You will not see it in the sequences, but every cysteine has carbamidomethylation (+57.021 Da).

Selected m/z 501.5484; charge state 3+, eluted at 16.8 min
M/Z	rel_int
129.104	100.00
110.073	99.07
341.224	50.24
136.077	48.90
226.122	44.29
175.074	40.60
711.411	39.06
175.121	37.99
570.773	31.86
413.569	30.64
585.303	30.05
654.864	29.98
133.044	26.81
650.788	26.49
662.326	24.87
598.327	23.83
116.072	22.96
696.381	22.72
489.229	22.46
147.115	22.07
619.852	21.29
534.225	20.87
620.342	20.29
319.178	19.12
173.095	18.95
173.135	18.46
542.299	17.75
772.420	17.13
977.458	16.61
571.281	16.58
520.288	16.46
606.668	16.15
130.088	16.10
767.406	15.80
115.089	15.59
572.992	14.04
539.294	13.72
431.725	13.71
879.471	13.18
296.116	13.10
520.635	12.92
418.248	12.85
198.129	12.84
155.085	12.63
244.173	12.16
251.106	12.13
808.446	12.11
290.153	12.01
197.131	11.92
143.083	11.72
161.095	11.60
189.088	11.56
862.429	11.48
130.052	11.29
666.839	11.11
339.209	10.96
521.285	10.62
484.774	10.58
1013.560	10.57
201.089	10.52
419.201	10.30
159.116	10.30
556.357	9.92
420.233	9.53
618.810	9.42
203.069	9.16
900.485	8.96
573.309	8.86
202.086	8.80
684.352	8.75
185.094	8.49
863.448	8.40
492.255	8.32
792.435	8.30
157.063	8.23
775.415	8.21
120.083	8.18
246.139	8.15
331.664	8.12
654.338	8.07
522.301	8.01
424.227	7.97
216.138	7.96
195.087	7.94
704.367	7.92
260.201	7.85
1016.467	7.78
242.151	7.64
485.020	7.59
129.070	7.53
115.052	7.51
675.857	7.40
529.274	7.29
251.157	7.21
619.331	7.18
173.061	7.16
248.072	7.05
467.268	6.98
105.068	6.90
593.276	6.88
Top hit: DSCYDSIKDEDR
Match probability: 95%
Other contenders: none close
Elemental formula: C59H91N17O27S; Theoretical neutral mass: 1501.5991 Da; Precursor mass error: +16.1 ppm; Intensity explained: 22%; Bonds covered: 10 of 11; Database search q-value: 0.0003; Taxon: Homo sapiens; Neutral mass: 1501.623 Da
Marked peaks: 133.04: C(cam) immonium | 136.08: Y immonium | 175.07: a2 | 175.12: y1 | 203.07: b2 | 290.15: y2 | 331.66: y5++ | 419.20: y3 | 431.73: y7++ | 489.23: y8++ | 534.23: y4 | 570.77: y9++ | 650.79: y10++ | 662.33: y5 | 775.42: y6 | 862.43: y7 | 977.46: y8

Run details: Origin (species): Homo sapiens. The sample: strain: HK-2; material: cells; treatment: sodium oxalate. Proteolysis was carried out with trypsin. Instrument = Q Exactive; fragmentation = HCD.